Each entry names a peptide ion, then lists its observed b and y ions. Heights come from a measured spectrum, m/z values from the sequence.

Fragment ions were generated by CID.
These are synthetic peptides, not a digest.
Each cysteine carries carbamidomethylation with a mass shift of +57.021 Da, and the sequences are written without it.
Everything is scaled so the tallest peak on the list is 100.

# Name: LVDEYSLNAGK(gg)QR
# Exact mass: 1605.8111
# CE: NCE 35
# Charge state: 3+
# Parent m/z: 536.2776
# mz	Rel. Int.	annotation
213.16	9	b2
303.18	2	y2
328.19	2	b3
337.19	1	y5²⁺
394.21	4	y6²⁺
450.75	2	y7²⁺
457.23	2	b4
494.27	4	y8²⁺
545.32	1	y3
575.80	6	y9²⁺
602.34	6	y4
620.29	1	b5
640.32	5	y10²⁺
673.37	2	y5
697.84	100	y11²⁺
747.37	5	y12²⁺
787.42	2	y6
//

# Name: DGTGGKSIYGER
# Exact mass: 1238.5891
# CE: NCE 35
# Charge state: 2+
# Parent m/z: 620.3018
# mz	Rel. Int.	annotation
361.18	5	y3
388.15	2	b5
426.73	2	y7²⁺
455.24	3	y8²⁺
483.75	14	y9²⁺
516.24	4	b6
524.25	16	y4
533.25	2	b11²⁺
534.28	10	y10²⁺
562.79	100	y11²⁺
603.27	6	b7
637.33	8	y5
716.36	2	b8
724.36	37	y6
852.46	5	y7
879.42	3	b9
909.48	5	y8
966.50	7	y9
1065.48	2	b11
//

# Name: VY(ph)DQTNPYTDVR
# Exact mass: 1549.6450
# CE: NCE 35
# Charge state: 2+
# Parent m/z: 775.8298
# mz	Rel. Int.	annotation
274.19	9	y2
343.11	8	b2
389.21	5	y3
458.13	7	b3
490.26	8	y4
586.19	12	b4
653.33	4	y5
687.24	10	b5
726.30	9	y11²⁺
750.38	100	y6
801.28	29	b6
864.42	34	y7
898.33	1	b7
965.47	14	y8
1061.40	6	b8
1093.53	5	y9
1162.45	3	b9
1208.55	15	y10
1277.47	6	b10
1376.54	5	b11
//

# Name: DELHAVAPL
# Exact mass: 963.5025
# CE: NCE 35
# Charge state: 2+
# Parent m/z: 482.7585
# mz	Rel. Int.	annotation
229.15	65	y2
245.08	1	b2
300.19	35	y3
417.21	26	b8²⁺
607.36	1	y6
665.33	50	b6
720.44	3	y7
736.36	100	b7
//

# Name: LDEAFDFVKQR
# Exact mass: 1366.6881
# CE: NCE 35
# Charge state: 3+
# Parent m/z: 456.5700
# mz	Rel. Int.	annotation
229.12	12	b2
339.21	3	y5²⁺
358.16	2	b3
396.72	3	y6²⁺
429.20	2	b4
470.26	12	y7²⁺
505.77	14	y8²⁺
570.30	100	y9²⁺
627.81	30	y10²⁺
//

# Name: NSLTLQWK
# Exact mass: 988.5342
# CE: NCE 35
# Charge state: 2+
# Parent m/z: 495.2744
# mz	Rel. Int.	annotation
202.08	22	b2
287.67	6	y4²⁺
315.17	38	b3
333.19	16	y2
394.74	2	y6²⁺
416.21	18	b4
438.25	6	y7²⁺
461.25	16	y3
529.30	4	b5
574.33	28	y4
657.36	6	b6
675.38	100	y5
788.47	60	y6
843.44	6	b7
875.50	2	y7
//

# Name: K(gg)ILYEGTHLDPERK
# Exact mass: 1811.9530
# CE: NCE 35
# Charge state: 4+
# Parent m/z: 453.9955
# mz	Rel. Int.	annotation
265.16	80	y4²⁺
303.21	3	y2
351.52	4	y9³⁺
356.23	7	b2
432.26	4	y3
469.31	6	b3
486.58	8	y12³⁺
524.28	2	y13³⁺
526.78	17	y9²⁺
529.31	3	y4
585.32	2	b9²⁺
591.30	14	y10²⁺
632.38	2	b4
642.83	100	b10²⁺
672.83	25	y11²⁺
729.37	2	y12²⁺
761.42	1	b5
//

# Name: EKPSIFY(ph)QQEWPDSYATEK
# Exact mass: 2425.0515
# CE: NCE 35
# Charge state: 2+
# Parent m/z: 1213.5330
# mz	Rel. Int.	annotation
377.20	2	y3
448.24	3	y4
611.30	4	y5
698.34	35	y6
702.38	2	b6
813.36	2	y7
862.85	1	y13²⁺
908.38	1	b14²⁺
910.42	100	y8
945.41	2	b7
989.92	1	b15²⁺
1036.44	1	y16²⁺
1073.47	6	b8
1075.96	5	b17²⁺
1084.96	75	y17²⁺
1096.49	50	y9
1140.48	5	b18²⁺
1149.01	11	y18²⁺
1201.53	1	b9
1225.54	9	y10
1330.57	5	b10
1353.60	11	y11
1481.65	12	y12
1516.65	14	b11
1724.68	8	y13
1728.73	4	b13
1871.75	12	y14
1984.84	2	y15
//

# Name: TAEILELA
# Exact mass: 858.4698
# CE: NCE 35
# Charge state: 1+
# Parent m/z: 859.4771
# mz	Rel. Int.	annotation
415.22	3	b4
528.30	8	b5
558.35	3	y5
657.35	36	b6
687.39	2	y6
770.43	100	b7
//

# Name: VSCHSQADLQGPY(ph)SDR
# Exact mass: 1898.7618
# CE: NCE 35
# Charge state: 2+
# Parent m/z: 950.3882
# mz	Rel. Int.	annotation
290.15	1	y2
347.14	1	b3
377.18	3	y3
484.20	6	b4
571.23	11	b5
592.26	1	b11²⁺
601.25	2	y10²⁺
620.21	2	y4
665.28	2	y11²⁺
699.29	15	b6
708.79	1	y12²⁺
717.26	24	y5
770.33	19	b7
774.28	100	y6
777.32	21	y13²⁺
805.82	1	b14²⁺
857.34	19	y14²⁺
863.33	2	b15²⁺
885.35	92	b8
900.85	20	y15²⁺
902.34	8	y7
998.44	22	b9
1015.42	80	y8
1126.49	66	b10
1130.45	28	y9
1183.52	16	b11
1201.49	33	y10
1416.58	25	y12
1523.60	4	b13
1553.64	4	y13
1610.63	1	b14
1725.66	11	b15
//

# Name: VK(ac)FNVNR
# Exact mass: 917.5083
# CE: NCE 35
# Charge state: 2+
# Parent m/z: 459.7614
# mz	Rel. Int.	annotation
175.12	1	y1
270.18	36	b2
289.16	6	y2
388.23	3	y3
410.23	17	y6²⁺
417.25	7	b3
502.27	14	y4
531.29	2	b4
630.36	3	b5
649.34	100	y5
744.40	1	b6
819.45	3	y6
//